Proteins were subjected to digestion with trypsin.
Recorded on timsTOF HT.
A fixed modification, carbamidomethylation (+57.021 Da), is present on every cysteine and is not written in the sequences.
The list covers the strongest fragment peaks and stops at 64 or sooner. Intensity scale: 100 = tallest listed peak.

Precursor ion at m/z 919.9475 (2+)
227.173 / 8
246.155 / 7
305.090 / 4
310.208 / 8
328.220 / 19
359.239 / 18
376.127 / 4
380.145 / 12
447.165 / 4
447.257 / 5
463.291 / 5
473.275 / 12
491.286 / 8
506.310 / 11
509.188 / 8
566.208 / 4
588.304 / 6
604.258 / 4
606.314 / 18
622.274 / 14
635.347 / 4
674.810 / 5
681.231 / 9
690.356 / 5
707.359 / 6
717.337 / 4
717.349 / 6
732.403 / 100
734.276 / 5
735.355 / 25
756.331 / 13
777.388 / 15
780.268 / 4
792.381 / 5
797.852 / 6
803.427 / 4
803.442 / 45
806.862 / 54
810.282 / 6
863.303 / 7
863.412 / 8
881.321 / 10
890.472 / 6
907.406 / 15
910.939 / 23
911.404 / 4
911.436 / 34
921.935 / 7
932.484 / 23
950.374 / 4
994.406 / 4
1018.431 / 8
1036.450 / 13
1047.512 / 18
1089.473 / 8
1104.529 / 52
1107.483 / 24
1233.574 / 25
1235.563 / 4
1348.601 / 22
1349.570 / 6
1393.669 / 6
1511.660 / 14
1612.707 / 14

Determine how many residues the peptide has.
Residues: 16.

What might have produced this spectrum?
  IITYDEGDEAPEFLAR | 0.99

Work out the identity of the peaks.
[(227.173, "b2"), (246.155, "y2"), (310.208, "b3-H2O"), (328.220, "b3"), (359.239, "y3"), (380.145, "internal-TYD"), (463.291, "a4"), (473.275, "b4-H2O"), (491.286, "b4"), (506.310, "y4"), (509.188, "internal-TYDE"), (588.304, "b5-H2O"), (606.314, "b5"), (635.347, "y5"), (674.810, "y12++"), (707.359, "a6"), (717.349, "b6-H2O"), (732.403, "y6"), (735.355, "b6"), (756.331, "y13++"), (792.381, "b7"), (797.852, "y14-H2O++"), (803.442, "y7"), (806.862, "y14++"), (863.412, "y15++"), (907.406, "b8"), (910.939, "parent-H2O++"), (911.436, "parent-NH3++"), (932.484, "y8"), (1018.431, "b9-H2O"), (1036.450, "b9"), (1047.512, "y9"), (1089.473, "b10-H2O"), (1104.529, "y10"), (1107.483, "b10"), (1233.574, "y11"), (1348.601, "y12"), (1511.660, "y13"), (1612.707, "y14")]

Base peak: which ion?
The m/z 732.403 peak is y6, meaning the last 6 residues (PEFLAR), charge 1+.

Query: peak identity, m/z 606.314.
The signal at m/z 606.314 is annotated b5: the first 5 residues (IITYD), charge 1+.

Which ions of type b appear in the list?
b2, b3, b4, b5, b6, b7, b8, b9 and b10.

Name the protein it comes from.
Gelsolin-like domain-containing protein (NEF87_004102, A0ABY6HY72), residues 72 to 87.